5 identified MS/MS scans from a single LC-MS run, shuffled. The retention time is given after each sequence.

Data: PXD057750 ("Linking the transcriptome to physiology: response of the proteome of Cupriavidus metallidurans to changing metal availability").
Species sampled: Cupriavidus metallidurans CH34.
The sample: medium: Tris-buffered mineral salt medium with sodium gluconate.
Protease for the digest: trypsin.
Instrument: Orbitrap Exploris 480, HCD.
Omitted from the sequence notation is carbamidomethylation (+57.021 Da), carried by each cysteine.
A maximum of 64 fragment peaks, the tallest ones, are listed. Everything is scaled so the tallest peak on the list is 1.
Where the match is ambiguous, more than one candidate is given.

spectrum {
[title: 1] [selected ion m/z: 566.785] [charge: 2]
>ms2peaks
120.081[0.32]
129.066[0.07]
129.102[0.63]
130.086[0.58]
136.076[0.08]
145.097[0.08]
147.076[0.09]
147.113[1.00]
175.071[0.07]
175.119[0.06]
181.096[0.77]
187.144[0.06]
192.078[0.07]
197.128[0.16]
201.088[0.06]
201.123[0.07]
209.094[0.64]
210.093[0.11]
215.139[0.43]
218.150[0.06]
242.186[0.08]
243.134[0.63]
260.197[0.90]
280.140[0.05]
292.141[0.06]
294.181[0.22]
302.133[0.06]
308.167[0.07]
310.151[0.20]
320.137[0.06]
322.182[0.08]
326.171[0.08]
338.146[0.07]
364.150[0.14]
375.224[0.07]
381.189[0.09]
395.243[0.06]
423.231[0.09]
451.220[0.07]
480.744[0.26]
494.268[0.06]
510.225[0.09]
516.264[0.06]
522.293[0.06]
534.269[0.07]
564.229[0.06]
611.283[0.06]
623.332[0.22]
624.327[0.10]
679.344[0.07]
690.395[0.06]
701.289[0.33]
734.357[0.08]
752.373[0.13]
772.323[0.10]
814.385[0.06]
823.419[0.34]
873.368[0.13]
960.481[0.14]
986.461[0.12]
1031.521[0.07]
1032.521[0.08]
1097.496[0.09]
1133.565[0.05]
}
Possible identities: {"TAHAETFDIK": "high"}
Annotated peaks: 120.081 (imm. F); 129.102 (y1-H2O); 130.086 (y1-NH3); 145.097 (a2); 147.113 (y1); 201.088 (internal AE); 242.186 (y2-H2O); 260.197 (y2); 280.140 (internal AHA); 292.141 (b3-H2O); 302.133 (internal AET); 310.151 (b3); 320.137 (internal HAE-H2O); 338.146 (internal HAE); 364.150 (internal TFD); 375.224 (y3); 381.189 (b4); 480.744 (y8²⁺); 510.225 (b5); 516.264 (y9²⁺); 522.293 (y4); 611.283 (b6); 623.332 (y5); 752.373 (y6); 823.419 (y7); 873.368 (b8); 960.481 (y8); 986.461 (b9); 1031.521 (y9); 1032.521 (y9+i)
tR = 108.5 min

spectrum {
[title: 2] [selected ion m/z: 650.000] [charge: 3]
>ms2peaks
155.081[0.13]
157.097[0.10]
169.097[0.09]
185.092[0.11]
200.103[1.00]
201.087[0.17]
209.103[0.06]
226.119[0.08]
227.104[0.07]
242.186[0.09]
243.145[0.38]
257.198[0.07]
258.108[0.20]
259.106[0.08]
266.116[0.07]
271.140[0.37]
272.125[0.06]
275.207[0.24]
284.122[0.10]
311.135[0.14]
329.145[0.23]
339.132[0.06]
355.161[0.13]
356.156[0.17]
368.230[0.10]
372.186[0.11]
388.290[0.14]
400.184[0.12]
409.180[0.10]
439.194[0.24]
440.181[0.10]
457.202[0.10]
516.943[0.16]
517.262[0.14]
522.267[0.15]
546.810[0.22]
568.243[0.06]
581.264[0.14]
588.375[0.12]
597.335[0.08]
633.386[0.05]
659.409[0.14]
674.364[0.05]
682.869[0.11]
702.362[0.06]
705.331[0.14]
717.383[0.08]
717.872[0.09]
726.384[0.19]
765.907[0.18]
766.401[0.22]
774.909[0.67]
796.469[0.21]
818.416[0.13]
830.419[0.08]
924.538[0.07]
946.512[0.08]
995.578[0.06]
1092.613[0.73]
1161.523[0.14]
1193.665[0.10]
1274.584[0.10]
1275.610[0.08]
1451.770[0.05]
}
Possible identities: {"AAGAEPSGNTPAQHAAEIKK": "high"}
Annotated peaks: 157.097 (internal PS-CO); 169.097 (internal PA); 185.092 (internal PS); 200.103 (b3); 201.087 (internal AE); 209.103 (internal HA); 227.104 (internal EP); 242.186 (internal IK); 243.145 (a4); 257.198 (y2-H2O); 258.108 (internal GAE); 259.106 (internal SGN); 271.140 (b4); 272.125 (internal AAE); 275.207 (y2); 329.145 (internal AGAE); 355.161 (internal GAEP); 356.156 (internal PSGN); 372.186 (a5); 388.290 (y3); 400.184 (b5); 409.180 (internal HAAE); 457.202 (internal PSGNT); 546.810 (y10²⁺); 588.375 (y5); 597.335 (y11²⁺); 659.409 (y6); 674.364 (y13-NH3²⁺); 682.869 (y13²⁺); 717.383 (y14-H2O²⁺); 717.872 (y14-NH3²⁺); 726.384 (y14²⁺); 765.907 (y15-H2O²⁺); 766.401 (y15-NH3²⁺); 774.909 (y15²⁺); 796.469 (y7); 830.419 (y16-H2O²⁺); 924.538 (y8); 995.578 (y9); 1092.613 (y10); 1193.665 (y11); 1451.770 (y14)
tR = 31.9 min

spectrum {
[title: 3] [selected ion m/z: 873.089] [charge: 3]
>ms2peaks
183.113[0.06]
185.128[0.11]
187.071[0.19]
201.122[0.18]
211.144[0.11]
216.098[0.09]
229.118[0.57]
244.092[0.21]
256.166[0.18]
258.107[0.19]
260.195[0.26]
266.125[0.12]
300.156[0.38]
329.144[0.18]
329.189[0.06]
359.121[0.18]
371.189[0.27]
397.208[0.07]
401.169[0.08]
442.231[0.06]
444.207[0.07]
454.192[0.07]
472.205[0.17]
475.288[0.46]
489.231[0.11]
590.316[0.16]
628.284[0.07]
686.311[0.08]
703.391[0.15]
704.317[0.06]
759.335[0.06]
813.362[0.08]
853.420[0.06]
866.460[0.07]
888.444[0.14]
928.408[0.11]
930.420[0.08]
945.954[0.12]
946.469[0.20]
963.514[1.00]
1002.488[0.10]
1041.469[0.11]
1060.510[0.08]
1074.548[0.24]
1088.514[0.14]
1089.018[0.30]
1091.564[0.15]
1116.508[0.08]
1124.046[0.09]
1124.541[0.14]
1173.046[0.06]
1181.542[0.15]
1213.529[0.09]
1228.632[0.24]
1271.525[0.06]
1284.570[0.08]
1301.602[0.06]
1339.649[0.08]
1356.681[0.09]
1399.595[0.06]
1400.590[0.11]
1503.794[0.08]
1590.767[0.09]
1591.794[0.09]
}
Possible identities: {"AALDAGDLDANSFQHQPYLDSQIK": "high"}
Annotated peaks: 185.128 (internal AL); 187.071 (internal DA); 201.122 (internal LD-CO); 216.098 (internal SQ); 229.118 (internal LD); 244.092 (internal DAG); 256.166 (b3); 260.195 (y2); 266.125 (internal QH); 300.156 (internal ALD); 359.121 (internal DAGD); 371.189 (b4); 401.169 (internal GDLD); 442.231 (b5); 444.207 (internal LDSQ); 475.288 (y4); 489.231 (internal PYLD); 590.316 (y5); 703.391 (y6); 866.460 (y7); 888.444 (y15²⁺); 945.954 (y16²⁺); 963.514 (y8); 1002.488 (y17²⁺); 1074.548 (y9-NH3); 1088.514 (y19²⁺); 1089.018 (y19²⁺+i); 1091.564 (y9); 1124.046 (y20²⁺); 1124.541 (y20²⁺+i); 1173.046 (y21-NH3²⁺); 1181.542 (y21²⁺); 1228.632 (y10); 1339.649 (y11-NH3); 1356.681 (y11); 1590.767 (y13)
tR = 93.2 min

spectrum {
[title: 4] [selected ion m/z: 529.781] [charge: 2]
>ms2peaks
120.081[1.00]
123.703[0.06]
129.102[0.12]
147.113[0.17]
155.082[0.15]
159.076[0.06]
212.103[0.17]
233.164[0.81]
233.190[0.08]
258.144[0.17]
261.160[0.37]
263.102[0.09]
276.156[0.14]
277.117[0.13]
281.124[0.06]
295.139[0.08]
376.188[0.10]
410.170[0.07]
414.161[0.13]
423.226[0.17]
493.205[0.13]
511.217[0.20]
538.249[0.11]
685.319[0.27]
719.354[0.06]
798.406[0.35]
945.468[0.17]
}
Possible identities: {"LFLFN[Deamidated]FEK": "high"}
Annotated peaks: 120.081 (imm. F); 129.102 (y1-H2O); 147.113 (y1); 233.164 (a2); 258.144 (y2-H2O); 261.160 (b2); 263.102 (internal FN[Deamidated]); 276.156 (y2); 277.117 (internal FE); 376.188 (internal LFN[Deamidated]); 410.170 (internal FN[Deamidated]F); 423.226 (y3); 538.249 (y4); 685.319 (y5); 798.406 (y6); 945.468 (y7)
tR = 126.2 min

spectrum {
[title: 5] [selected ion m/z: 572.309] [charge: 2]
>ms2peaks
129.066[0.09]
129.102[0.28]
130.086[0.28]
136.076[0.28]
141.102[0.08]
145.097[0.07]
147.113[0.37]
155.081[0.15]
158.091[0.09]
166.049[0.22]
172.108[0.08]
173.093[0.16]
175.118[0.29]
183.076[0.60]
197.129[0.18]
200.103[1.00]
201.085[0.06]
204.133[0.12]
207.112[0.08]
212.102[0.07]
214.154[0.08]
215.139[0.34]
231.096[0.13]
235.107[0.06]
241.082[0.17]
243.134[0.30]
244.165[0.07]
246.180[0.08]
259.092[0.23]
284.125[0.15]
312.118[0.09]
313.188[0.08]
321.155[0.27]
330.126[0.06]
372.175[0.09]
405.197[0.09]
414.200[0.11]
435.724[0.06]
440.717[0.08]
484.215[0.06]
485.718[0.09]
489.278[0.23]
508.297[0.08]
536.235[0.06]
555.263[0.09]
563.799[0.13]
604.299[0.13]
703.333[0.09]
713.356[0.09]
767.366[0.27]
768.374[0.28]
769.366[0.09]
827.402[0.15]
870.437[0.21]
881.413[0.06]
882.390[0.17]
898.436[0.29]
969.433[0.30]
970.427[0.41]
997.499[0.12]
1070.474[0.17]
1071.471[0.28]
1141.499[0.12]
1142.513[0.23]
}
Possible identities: {"QADRIENAVK": "high"}
Annotated peaks: 129.102 (y1-H2O); 130.086 (y1-NH3); 147.113 (y1); 172.108 (a2); 183.076 (b2-NH3); 200.103 (b2); 246.180 (y2); 405.197 (b7-H2O²⁺); 414.200 (b7²⁺); 440.717 (b8-H2O²⁺); 563.799 (precursor-NH3²⁺); 713.356 (b6); 827.402 (b7); 870.437 (a8); 881.413 (b8-NH3); 898.436 (b8); 997.499 (b9)
tR = 28.9 min